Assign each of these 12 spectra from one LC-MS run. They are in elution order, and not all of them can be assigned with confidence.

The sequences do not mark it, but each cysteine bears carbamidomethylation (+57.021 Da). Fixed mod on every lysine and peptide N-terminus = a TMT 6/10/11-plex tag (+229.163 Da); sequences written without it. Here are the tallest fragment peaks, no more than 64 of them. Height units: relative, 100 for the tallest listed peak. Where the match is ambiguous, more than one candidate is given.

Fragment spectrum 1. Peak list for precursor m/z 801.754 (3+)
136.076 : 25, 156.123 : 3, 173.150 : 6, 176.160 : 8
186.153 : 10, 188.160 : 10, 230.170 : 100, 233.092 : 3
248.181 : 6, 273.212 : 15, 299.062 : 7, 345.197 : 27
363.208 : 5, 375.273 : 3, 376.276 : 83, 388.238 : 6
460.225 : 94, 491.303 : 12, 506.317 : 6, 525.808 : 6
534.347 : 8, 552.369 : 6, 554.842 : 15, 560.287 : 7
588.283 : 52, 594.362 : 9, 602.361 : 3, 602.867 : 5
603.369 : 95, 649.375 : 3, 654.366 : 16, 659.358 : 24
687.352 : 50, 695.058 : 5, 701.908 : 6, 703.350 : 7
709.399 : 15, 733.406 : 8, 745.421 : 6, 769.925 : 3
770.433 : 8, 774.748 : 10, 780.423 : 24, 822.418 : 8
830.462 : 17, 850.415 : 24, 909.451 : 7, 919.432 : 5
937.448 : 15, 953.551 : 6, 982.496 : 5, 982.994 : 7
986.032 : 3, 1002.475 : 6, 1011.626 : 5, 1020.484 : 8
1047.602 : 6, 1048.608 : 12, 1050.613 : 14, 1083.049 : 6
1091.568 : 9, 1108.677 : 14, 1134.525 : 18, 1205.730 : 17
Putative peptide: DDQVYSM[+15.9949]NPPKYDK (favoured)
Peak labels:
- 376.28: y(1) +K
- 491.30: y(2) +D
- 654.37: y(3) +Y
- 1011.63: y(4) +K
- 506.32: y(4)++
- 1108.68: y(5) +P
- 554.84: y(5)++
- 1205.73: y(6) +P
- 603.37: y(6)++
- 345.20: b(1) +D
- 460.23: b(2) +D
- 588.28: b(3) +Q
- 687.35: b(4) +V
- 850.42: b(5) +Y
- 937.45: b(6) +S
- 594.36: y(6)-H2O++
- 919.43: b(6)-H2O
- 1020.48: b(7)-CH4SO
- 1134.53: b(8)-CH4SO
- 560.29: a(3)
- 659.36: a(4)
- 822.42: a(5)
- 909.45: a(6)
- 780.42: parent-CH4SO+++
- 552.37: internal-PPK
- 733.41: internal-PKYD
- 830.46: internal-PPKYD
- 136.08: immonium Y
- 230.17: cleaved tag

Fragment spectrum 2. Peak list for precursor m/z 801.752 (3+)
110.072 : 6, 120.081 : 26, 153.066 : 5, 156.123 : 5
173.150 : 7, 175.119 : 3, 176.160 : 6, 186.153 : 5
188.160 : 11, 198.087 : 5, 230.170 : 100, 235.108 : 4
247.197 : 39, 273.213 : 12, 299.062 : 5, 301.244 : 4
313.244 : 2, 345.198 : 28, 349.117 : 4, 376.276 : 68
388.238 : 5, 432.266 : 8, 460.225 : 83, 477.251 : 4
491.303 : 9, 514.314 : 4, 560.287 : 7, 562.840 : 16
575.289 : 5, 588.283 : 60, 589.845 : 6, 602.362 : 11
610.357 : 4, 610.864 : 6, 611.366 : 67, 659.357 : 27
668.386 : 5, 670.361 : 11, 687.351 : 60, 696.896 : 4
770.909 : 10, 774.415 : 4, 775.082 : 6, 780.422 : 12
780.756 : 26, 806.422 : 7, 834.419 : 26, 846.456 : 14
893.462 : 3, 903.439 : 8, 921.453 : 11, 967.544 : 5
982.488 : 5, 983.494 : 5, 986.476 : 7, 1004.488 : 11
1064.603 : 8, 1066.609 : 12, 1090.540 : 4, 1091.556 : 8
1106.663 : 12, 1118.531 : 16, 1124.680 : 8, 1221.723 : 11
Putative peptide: unassigned

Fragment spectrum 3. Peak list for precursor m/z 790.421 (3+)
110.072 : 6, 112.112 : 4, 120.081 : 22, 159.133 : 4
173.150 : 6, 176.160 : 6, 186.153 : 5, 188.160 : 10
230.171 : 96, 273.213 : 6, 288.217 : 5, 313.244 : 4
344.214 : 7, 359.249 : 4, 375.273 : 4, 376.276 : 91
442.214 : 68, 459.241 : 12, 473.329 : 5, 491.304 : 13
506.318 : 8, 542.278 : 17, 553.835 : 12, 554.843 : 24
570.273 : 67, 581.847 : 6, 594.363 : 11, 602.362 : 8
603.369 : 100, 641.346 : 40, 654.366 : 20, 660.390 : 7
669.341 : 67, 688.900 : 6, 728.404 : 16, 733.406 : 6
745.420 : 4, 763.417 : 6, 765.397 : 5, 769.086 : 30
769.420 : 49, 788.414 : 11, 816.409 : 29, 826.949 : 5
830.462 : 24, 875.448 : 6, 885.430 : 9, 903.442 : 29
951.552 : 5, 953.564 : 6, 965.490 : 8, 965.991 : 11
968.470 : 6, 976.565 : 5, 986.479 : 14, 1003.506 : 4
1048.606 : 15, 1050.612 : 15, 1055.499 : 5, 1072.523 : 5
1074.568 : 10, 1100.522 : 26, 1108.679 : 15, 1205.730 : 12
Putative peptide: D[-18.0106]DQVFSM[+15.9949]NPPKYDK (uncertain); or DD[-18.0106]QVFSM[+15.9949]NPPKYDK (uncertain)
The fragments leave the site open.
Peak labels (first sequence):
- 376.28: y(1) +K
- 491.30: y(2) +D
- 654.37: y(3) +Y
- 506.32: y(4)++ +K
- 1108.68: y(5) +P
- 554.84: y(5)++
- 1205.73: y(6) +P
- 603.37: y(6)++
- 660.39: y(7)++ +N
- 442.21: b(2) +D[-18.0106]D
- 570.27: b(3) +Q
- 669.34: b(4) +V
- 816.41: b(5) +F
- 903.44: b(6) +S
- 359.25: y(1)-NH3
- 594.36: y(6)-H2O++
- 885.43: b(6)-H2O
- 986.48: b(7)-CH4SO
- 1100.52: b(8)-CH4SO
- 542.28: a(3)
- 641.35: a(4)
- 788.41: a(5)
- 875.45: a(6)
- 769.09: parent-CH4SO+++
- 733.41: internal-PKYD
- 830.46: internal-PPKYD
- 120.08: immonium F
- 230.17: cleaved tag
- 769.42: parent-CH4SO+++ isotope

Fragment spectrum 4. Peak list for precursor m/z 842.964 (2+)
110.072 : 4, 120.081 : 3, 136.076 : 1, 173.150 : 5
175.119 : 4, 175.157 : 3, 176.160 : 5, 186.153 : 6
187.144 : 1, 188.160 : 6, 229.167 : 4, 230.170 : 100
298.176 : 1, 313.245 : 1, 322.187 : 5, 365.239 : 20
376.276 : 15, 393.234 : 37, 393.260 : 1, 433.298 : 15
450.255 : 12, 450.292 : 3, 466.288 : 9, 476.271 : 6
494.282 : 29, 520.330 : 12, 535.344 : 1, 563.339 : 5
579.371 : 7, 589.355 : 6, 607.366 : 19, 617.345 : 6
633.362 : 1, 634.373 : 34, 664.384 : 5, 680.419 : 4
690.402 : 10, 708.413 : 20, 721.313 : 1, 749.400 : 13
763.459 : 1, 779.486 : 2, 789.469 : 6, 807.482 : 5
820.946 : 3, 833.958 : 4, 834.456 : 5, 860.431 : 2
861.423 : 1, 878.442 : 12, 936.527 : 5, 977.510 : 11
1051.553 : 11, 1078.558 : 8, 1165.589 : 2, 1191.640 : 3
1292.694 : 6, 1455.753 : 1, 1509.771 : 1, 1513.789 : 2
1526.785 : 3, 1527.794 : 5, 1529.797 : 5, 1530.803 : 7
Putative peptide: YTLTVEN[+0.9840]NSGK (secure)
PTMs: deamidation on N7
Monoisotopic mass: 1683.9085 Da
Matched intensity: 81%
Peak labels:
- 376.28: y(1) +K
- 433.30: y(2) +G
- 520.33: y(3) +S
- 634.37: y(4) +N
- 749.40: y(5) +N[+0.9840]
- 878.44: y(6) +E
- 977.51: y(7) +V
- 1078.56: y(8) +T
- 1191.64: y(9) +L
- 1292.69: y(10) +T
- 393.23: b(1) +Y
- 494.28: b(2) +T
- 607.37: b(3) +L
- 708.41: b(4) +T
- 807.48: b(5) +V
- 936.53: b(6) +E
- 1051.55: b(7) +N[+0.9840]
- 1165.59: b(8) +N
- 617.35: y(4)-NH3
- 860.43: y(6)-H2O
- 861.42: y(6)-NH3
- 476.27: b(2)-H2O
- 589.36: b(3)-H2O
- 690.40: b(4)-H2O
- 789.47: b(5)-H2O
- 365.24: a(1)
- 466.29: a(2)
- 579.37: a(3)
- 680.42: a(4)
- 779.49: a(5)
- 833.96: parent-H2O++
- 834.46: parent-NH3++
- 136.08: immonium Y
- 230.17: cleaved tag

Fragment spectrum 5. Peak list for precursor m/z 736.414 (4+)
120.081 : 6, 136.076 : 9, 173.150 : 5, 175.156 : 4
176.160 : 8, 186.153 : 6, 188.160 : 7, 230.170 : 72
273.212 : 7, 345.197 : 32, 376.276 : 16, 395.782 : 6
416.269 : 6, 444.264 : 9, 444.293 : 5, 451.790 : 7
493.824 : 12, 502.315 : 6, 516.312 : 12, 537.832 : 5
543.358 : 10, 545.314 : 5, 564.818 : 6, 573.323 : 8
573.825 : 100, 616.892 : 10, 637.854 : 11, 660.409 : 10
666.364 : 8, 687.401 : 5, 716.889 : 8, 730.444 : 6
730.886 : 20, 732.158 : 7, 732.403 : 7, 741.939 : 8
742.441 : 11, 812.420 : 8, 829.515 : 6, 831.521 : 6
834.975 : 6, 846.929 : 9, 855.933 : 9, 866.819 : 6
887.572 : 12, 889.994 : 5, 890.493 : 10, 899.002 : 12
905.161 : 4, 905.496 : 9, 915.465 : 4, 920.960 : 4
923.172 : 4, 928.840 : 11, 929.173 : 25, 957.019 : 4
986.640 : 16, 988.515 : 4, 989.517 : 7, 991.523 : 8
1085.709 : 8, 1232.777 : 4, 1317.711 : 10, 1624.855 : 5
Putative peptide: DVTKEDQGEYSFVVD[-18.0106]GKK (probable)
PTMs: dehydration on D15
Monoisotopic mass: 2941.6208 Da
Matched intensity: 74%
Peak labels:
- 376.28: y(1) +K
- 395.78: y(3)++ +GK
- 887.57: y(4) +D[-18.0106]
- 444.29: y(4)++
- 986.64: y(5) +V
- 493.82: y(5)++
- 1085.71: y(6) +V
- 543.36: y(6)++
- 1232.78: y(7) +F
- 616.89: y(7)++
- 660.41: y(8)++ +S
- 741.94: y(9)++ +Y
- 834.98: y(11)++ +GE
- 899.00: y(12)++ +Q
- 866.82: y(17)+++
- 345.20: b(1) +D
- 444.26: b(2) +V
- 545.31: b(3) +T
- 451.79: b(4)++ +K
- 516.31: b(5)++ +E
- 573.83: b(6)++ +D
- 637.85: b(7)++ +Q
- 666.36: b(8)++ +G
- 730.89: b(9)++ +E
- 812.42: b(10)++ +Y
- 855.93: b(11)++ +S
- 889.99: y(12)-H2O++
- 890.49: y(12)-NH3++
- 564.82: b(6)-H2O++
- 846.93: b(11)-H2O++
- 920.96: b(12)-NH3++
- 416.27: a(2)
- 732.16: parent-NH3++++
- 120.08: immonium F
- 136.08: immonium Y
- 230.17: cleaved tag
- 732.40: parent-NH3++++ isotope
- 742.44: y(9)++ isotope

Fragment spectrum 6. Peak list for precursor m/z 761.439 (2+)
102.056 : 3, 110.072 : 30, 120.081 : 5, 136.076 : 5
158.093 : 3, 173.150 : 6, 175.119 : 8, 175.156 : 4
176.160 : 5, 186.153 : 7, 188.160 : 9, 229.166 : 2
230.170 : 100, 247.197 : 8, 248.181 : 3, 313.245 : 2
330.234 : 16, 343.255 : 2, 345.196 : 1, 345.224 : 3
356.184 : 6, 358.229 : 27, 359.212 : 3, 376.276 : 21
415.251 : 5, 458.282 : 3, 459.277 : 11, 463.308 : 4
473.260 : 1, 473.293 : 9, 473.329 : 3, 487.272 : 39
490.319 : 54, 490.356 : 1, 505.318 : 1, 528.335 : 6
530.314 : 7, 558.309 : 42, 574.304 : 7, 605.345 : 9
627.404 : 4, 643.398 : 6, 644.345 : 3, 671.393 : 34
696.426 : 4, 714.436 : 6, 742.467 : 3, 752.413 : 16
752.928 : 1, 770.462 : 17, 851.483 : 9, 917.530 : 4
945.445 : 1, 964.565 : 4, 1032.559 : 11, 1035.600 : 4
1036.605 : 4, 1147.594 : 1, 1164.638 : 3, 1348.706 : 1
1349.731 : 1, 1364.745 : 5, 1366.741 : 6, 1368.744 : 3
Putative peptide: QEALVFDNK (secure)
PTMs: only the fixed ones
Monoisotopic mass: 1520.8604 Da
Matched intensity: 72%
Peak labels:
- 376.28: y(1) +K
- 490.32: y(2) +N
- 605.35: y(3) +D
- 752.41: y(4) +F
- 851.48: y(5) +V
- 964.57: y(6) +L
- 1035.60: y(7) +A
- 1164.64: y(8) +E
- 358.23: b(1) +Q
- 487.27: b(2) +E
- 558.31: b(3) +A
- 671.39: b(4) +L
- 770.46: b(5) +V
- 917.53: b(6) +F
- 1032.56: b(7) +D
- 473.29: y(2)-NH3
- 330.23: a(1)
- 459.28: a(2)
- 530.31: a(3)
- 643.40: a(4)
- 742.47: a(5)
- 752.93: parent-NH3++
- 102.06: immonium E
- 120.08: immonium F
- 230.17: cleaved tag
- 1036.61: y(7) isotope

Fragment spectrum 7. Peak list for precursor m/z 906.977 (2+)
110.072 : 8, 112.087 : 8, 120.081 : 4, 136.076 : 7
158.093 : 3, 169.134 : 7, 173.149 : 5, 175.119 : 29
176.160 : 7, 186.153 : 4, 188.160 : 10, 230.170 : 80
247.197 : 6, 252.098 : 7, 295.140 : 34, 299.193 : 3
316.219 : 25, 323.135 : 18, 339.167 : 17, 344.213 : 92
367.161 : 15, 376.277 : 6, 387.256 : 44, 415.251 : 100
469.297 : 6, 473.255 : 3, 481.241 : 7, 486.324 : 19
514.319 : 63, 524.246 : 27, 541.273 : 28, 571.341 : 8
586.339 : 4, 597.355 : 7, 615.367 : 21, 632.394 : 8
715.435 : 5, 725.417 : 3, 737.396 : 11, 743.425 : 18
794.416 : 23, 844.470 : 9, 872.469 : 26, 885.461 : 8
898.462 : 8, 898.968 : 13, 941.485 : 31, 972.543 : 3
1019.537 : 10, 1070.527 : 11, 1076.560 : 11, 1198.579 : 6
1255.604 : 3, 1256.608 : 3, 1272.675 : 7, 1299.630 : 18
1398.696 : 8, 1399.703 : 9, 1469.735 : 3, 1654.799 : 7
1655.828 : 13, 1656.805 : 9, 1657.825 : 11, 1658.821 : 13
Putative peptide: NAVTQEFGPVPD[-18.0106]TAR (favoured); or NAVTQEFGPVPDT[-18.0106]AR (outside chance)
The fragments leave the site open.
Peak labels (first sequence):
- 175.12: y(1) +R
- 541.27: y(5)
- 737.40: y(7) +PV
- 794.42: y(8) +G
- 941.49: y(9) +F
- 1070.53: y(10) +E
- 1198.58: y(11) +Q
- 1299.63: y(12) +T
- 1398.70: y(13) +V
- 1469.74: y(14) +A
- 344.21: b(1) +N
- 415.25: b(2) +A
- 514.32: b(3) +V
- 615.37: b(4) +T
- 743.43: b(5) +Q
- 872.47: b(6) +E
- 1019.54: b(7) +F
- 1076.56: b(8) +G
- 1272.68: b(10) +PV
- 158.09: y(1)-NH3
- 524.25: y(5)-NH3
- 597.36: b(4)-H2O
- 725.42: b(5)-H2O
- 316.22: a(1)
- 387.26: a(2)
- 486.32: a(3)
- 715.44: a(5)
- 844.47: a(6)
- 898.46: parent-NH3++
- 367.16: internal-PD[-18.0106]TA
- 112.09: immonium R-NH3
- 120.08: immonium F
- 230.17: cleaved tag
- 898.97: parent-NH3++ isotope
- 1399.70: y(13) isotope

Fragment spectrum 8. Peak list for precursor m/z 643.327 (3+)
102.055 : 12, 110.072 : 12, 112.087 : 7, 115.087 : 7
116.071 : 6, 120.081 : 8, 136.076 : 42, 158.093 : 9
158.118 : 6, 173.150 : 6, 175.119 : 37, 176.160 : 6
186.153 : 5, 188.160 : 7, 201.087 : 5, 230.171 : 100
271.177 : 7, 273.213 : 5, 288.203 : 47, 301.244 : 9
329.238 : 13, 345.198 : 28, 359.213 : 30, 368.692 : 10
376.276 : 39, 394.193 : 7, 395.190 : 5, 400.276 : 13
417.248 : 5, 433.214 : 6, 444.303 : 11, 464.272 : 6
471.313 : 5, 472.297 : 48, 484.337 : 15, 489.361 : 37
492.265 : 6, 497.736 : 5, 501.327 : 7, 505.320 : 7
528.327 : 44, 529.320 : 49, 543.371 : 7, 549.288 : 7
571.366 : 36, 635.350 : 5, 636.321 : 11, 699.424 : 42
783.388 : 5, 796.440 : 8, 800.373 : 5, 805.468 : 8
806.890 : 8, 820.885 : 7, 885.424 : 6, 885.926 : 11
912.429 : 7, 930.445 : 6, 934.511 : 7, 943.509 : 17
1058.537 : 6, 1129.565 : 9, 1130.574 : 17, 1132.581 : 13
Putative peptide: VAELYEEEM[+31.9898]RELR (probable)
PTMs: dioxidation on M9
Monoisotopic mass: 1926.9560 Da
Matched intensity: 41%
Peak labels:
- 175.12: y(1) +R
- 288.20: y(2) +L
- 417.25: y(3) +E
- 368.69: y(5)++ +M[+31.9898]R
- 433.21: y(6)++ +E
- 497.74: y(7)++ +E
- 800.37: y(12)++
- 329.24: b(1) +V
- 400.28: b(2) +A
- 529.32: b(3) +E
- 805.47: b(5) +LY
- 934.51: b(6) +E
- 820.89: b(11)++
- 158.09: y(1)-NH3
- 271.18: y(2)-NH3
- 301.24: a(1)
- 501.33: a(3)
- 102.06: immonium E
- 112.09: immonium R-NH3
- 136.08: immonium Y
- 230.17: cleaved tag

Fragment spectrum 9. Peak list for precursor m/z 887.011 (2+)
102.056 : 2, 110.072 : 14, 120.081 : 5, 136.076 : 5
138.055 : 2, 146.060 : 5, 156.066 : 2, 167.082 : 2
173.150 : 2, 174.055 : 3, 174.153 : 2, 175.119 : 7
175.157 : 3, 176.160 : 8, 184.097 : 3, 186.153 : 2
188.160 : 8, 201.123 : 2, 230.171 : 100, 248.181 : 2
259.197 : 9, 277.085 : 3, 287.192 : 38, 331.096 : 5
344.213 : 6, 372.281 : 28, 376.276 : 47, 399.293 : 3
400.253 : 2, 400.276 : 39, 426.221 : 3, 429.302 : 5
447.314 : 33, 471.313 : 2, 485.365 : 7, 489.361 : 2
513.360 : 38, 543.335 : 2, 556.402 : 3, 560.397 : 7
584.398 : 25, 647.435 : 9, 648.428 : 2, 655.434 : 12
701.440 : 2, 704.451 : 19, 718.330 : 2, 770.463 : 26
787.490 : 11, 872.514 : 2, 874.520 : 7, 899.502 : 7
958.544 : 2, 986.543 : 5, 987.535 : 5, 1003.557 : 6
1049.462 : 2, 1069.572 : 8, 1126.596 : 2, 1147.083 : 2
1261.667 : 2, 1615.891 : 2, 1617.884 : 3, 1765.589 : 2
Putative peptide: GILAADEST[-18.0106]GSIAK (probable)
PTMs: dehydration on T9
Monoisotopic mass: 1772.0086 Da
Matched intensity: 80%
Peak labels:
- 376.28: y(1) +K
- 447.31: y(2) +A
- 560.40: y(3) +I
- 647.44: y(4) +S
- 704.45: y(5) +G
- 787.49: y(6) +T[-18.0106]
- 874.52: y(7) +S
- 1003.56: y(8) +E
- 287.19: b(1) +G
- 400.28: b(2) +I
- 513.36: b(3) +L
- 584.40: b(4) +A
- 655.43: b(5) +A
- 770.46: b(6) +D
- 899.50: b(7) +E
- 986.54: b(8) +S
- 1069.57: b(9) +T[-18.0106]
- 1126.60: b(10) +G
- 429.30: y(2)-H2O
- 259.20: a(1)
- 372.28: a(2)
- 485.37: a(3)
- 556.40: a(4)
- 958.54: a(8)
- 201.12: internal-SI
- 102.06: immonium E
- 230.17: cleaved tag

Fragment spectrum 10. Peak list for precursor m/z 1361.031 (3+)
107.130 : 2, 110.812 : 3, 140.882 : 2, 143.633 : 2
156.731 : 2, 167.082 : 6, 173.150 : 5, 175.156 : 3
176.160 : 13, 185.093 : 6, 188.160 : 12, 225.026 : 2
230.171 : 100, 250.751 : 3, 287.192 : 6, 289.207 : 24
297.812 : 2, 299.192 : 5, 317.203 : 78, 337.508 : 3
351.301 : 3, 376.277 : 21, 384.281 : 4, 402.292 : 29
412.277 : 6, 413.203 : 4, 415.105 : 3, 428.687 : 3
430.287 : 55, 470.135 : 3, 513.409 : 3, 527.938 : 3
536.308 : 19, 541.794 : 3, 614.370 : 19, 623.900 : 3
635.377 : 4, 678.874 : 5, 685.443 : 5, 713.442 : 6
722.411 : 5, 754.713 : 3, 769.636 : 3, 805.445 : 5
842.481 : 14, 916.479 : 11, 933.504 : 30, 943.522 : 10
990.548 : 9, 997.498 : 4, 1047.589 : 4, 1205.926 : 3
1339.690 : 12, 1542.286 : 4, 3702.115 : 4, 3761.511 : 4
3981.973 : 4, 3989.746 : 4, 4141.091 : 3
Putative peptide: SLPSVETLGCTSVICSDKTGTLTTN[+0.9840]QM[+15.9949]SVCK at M+2 (favoured); or SLPSVETLGCTSVICSDKTGTLTTNQM[+15.9949]SVCK at M+3 (outside chance)
The extra dalton could be deamidation or an isotope peak.
Peak labels (first sequence):
- 376.28: y(1) +K
- 536.31: y(2) +C
- 635.38: y(3) +V
- 722.41: y(4) +S
- 997.50: y(6) +QM[+15.9949]
- 317.20: b(1) +S
- 430.29: b(2) +L
- 614.37: b(4) +PS
- 713.44: b(5) +V
- 842.48: b(6) +E
- 943.52: b(7) +T
- 805.45: y(5)-CH4SO
- 933.50: y(6)-CH4SO
- 412.28: b(2)-H2O
- 289.21: a(1)
- 402.29: a(2)
- 685.44: a(5)
- 167.08: internal-PS-H2O
- 185.09: internal-PS
- 413.20: internal-PSVE
- 230.17: cleaved tag

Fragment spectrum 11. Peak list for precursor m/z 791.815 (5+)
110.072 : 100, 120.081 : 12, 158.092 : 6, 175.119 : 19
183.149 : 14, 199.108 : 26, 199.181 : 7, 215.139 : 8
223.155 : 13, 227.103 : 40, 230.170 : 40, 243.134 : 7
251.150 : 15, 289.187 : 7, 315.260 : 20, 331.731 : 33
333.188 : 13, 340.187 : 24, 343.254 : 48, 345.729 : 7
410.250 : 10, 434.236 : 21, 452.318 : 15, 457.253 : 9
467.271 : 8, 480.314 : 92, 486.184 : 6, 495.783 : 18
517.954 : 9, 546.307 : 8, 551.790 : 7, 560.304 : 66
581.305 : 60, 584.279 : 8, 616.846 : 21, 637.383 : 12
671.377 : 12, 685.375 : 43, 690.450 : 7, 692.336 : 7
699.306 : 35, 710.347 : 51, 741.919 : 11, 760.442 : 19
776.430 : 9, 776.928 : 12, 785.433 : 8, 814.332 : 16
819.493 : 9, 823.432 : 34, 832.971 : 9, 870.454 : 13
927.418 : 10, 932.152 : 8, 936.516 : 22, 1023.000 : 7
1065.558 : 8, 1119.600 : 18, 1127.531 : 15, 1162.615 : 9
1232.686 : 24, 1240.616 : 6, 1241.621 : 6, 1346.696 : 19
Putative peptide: IHPLENGEIHISLIN[+0.9840]GRPSADDPSPELLEFTSAR (probable)
PTMs: deamidation on N15
Monoisotopic mass: 3954.0326 Da
Matched intensity: 83%
Peak labels:
- 175.12: y(1) +R
- 333.19: y(3) +SA
- 434.24: y(4) +T
- 581.31: y(5) +F
- 710.35: y(6) +E
- 823.43: y(7) +L
- 936.52: y(8) +L
- 1065.56: y(9) +E
- 1162.62: y(10) +P
- 1346.70: y(12) +PS
- 1023.00: y(19)++
- 343.25: b(1) +I
- 480.31: b(2) +H
- 289.19: b(3)++ +P
- 690.45: b(4) +L
- 345.73: b(4)++
- 819.49: b(5) +E
- 410.25: b(5)++
- 467.27: b(6)++ +N
- 495.78: b(7)++ +G
- 1119.60: b(8) +E
- 560.30: b(8)++
- 1232.69: b(9) +I
- 616.85: b(9)++
- 685.38: b(10)++ +H
- 457.25: b(10)+++
- 741.92: b(11)++ +I
- 785.43: b(12)++ +S
- 870.45: b(22)+++
- 158.09: y(1)-NH3
- 692.34: y(6)-H2O
- 551.79: b(8)-NH3++
- 776.43: b(12)-H2O++
- 832.97: b(13)-H2O++
- 315.26: a(1)
- 452.32: a(2)
- 199.11: internal-PE-CO
- 215.14: internal-LE-CO
- 223.16: internal-IH-CO
- 227.10: internal-PE
- 243.13: internal-LE
- 251.15: internal-IH
- 340.19: internal-PLE
- 486.18: internal-PSADD
- 110.07: immonium H
- 120.08: immonium F
- 230.17: cleaved tag
- 776.93: b(12)-H2O++ isotope

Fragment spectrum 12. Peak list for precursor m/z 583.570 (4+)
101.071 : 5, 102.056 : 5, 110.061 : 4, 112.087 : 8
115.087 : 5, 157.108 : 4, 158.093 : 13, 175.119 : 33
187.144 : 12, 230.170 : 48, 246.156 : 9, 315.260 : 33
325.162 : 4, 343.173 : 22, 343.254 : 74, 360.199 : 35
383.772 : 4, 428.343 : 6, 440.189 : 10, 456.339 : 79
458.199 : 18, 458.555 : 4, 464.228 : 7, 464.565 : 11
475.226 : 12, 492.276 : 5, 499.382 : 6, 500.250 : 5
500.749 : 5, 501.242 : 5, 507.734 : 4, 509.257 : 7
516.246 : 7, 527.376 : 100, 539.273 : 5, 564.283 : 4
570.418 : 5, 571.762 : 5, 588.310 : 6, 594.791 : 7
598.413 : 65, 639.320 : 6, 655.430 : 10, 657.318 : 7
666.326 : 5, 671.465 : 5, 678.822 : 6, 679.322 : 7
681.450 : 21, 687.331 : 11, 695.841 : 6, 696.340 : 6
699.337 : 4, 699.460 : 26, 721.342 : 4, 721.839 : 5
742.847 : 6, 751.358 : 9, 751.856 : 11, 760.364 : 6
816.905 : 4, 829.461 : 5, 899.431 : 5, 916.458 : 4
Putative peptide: no peptide assigned

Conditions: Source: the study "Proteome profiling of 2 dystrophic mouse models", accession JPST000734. The sample material stems from Mus musculus. Recorded for this sample: strain: C57BL/6 background; material: tibialis anterior muscle; health: mixed: healthy and Duchenne muscular dystrophy models; time: 80 weeks of age; multiplexed genotypes: wild type, mdx, mdx52 (3 mice each); fraction: IEF fraction 38. The digest was prepared with trypsin. Setup: Q Exactive, HCD.